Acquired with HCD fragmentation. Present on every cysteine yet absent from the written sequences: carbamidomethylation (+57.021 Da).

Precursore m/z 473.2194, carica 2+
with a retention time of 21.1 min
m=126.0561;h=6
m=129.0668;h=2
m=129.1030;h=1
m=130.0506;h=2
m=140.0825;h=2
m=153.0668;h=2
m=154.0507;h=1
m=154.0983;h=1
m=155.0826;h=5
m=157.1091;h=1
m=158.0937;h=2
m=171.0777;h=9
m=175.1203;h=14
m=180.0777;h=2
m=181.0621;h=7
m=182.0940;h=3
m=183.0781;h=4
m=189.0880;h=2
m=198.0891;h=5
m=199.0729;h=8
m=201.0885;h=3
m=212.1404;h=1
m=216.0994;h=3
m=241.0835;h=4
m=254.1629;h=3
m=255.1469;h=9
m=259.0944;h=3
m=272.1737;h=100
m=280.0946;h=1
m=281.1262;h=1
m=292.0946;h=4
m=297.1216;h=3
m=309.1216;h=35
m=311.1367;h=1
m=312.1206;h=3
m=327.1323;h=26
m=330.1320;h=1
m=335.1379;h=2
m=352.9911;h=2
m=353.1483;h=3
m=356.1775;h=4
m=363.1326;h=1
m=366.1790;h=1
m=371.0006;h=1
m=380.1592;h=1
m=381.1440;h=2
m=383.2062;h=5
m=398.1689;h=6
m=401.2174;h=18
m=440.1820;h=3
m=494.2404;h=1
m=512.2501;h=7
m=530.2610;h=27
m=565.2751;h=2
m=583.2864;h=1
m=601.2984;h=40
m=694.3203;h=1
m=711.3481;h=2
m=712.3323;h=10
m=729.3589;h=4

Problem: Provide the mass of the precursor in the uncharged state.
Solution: Result 944.424 Da; calc: (m/z − 1.00728) × 2.

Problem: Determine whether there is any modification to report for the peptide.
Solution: No modification to report.

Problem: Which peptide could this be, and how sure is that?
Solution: ESQAEEPR - high, 99%

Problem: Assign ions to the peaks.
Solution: 175.12 y1+ | 272.17 y2+ | 401.22 y3+ | 530.26 y4+ | 601.30 y5+ | 729.36 y6+ | 157.11 y1-H2O+ | 158.09 y1-NH3+ | 254.16 y2-H2O+ | 255.15 y2-NH3+ | 383.21 y3-H2O+ | 512.25 y4-H2O+ | 583.29 y5-H2O+ | 711.35 y6-H2O+ | 712.33 y6-NH3+ | 356.18 y6-H2O++ | 199.07 b2-H2O+ | 327.13 b3-H2O+ | 398.17 b4-H2O+ | 189.09 a2+ | 183.08 internal AE-H2O | 198.09 internal SQ-H2O | 201.09 internal AE | 216.10 internal SQ | 241.08 internal EE-H2O | 259.09 internal EE | 312.12 internal AEE-H2O | 330.13 internal AEE

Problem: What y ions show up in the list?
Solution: y1, y2, y3, y4, y5 and y6.

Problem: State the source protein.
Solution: Follistatin-related protein 4 (FSTL4, Q6MZW2), residues 38 to 45.

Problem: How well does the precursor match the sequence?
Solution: +4.6 ppm, based on a calculated m/z of 473.2172.